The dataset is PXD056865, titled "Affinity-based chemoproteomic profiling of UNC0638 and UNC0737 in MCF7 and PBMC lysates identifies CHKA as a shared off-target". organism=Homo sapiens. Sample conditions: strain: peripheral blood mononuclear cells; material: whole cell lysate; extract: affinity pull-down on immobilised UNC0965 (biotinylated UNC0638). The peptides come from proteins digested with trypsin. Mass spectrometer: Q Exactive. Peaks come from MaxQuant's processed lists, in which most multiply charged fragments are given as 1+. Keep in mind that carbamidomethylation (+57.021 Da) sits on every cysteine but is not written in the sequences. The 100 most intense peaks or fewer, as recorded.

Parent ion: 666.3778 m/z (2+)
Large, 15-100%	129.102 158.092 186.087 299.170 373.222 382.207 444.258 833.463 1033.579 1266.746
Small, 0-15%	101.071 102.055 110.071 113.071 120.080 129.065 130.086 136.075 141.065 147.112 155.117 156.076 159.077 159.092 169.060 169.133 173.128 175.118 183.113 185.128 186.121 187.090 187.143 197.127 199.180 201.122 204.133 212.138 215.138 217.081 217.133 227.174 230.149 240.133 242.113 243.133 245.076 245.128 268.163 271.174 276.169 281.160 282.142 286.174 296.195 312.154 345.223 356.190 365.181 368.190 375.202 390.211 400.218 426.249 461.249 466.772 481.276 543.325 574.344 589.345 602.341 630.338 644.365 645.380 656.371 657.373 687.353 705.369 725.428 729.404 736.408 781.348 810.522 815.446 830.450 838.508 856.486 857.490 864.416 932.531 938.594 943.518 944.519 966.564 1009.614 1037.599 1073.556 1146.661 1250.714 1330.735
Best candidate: NAITVPFKAWGK
P(correct): 99%
PTMs: none
Formula: C64H98N16O15
Calculated mass: 1330.7398 Da
Mass error: +1.0 ppm
Share of listed intensity explained: 71%
Source protein: Transcriptional regulator protein Pur-beta (PURB, Q96QR8)
Organism: Homo sapiens
Residues whose order the peaks leave open: N1-A2
Peak assignments:
Imm-F	120.08
y1-H2O	129.10
y1-NH3	130.09
y1	147.11
a2	158.09
Imm-W	159.09
b2-NH3	169.06
int VP-CO	169.13
int TV-CO	173.13
int TV-H2O	183.11
int AI	185.13
b2	186.09
y2-H2O	186.12
b2 isotope	187.09
int IT-CO	187.14
int VP	197.13
int TV	201.12
y2	204.13
int IT	215.14
int PF-CO	217.13
int PF	245.13
int AIT-H2O	268.16
a3	271.17
int FK	276.17
b3-H2O	281.16
b3-NH3	282.14
int AIT	286.17
b3	299.17
int PFK	373.22
b4-H2O	382.21
y3	390.21
b4	400.22
int PFKA	444.26
y4	461.25
y8²⁺	466.77
b5-H2O	481.28
y5	589.35
int PFKAW	630.34
precursor-H2O²⁺	657.37
y6	736.41
y7	833.46
y8	932.53
y9	1033.58
y10	1146.66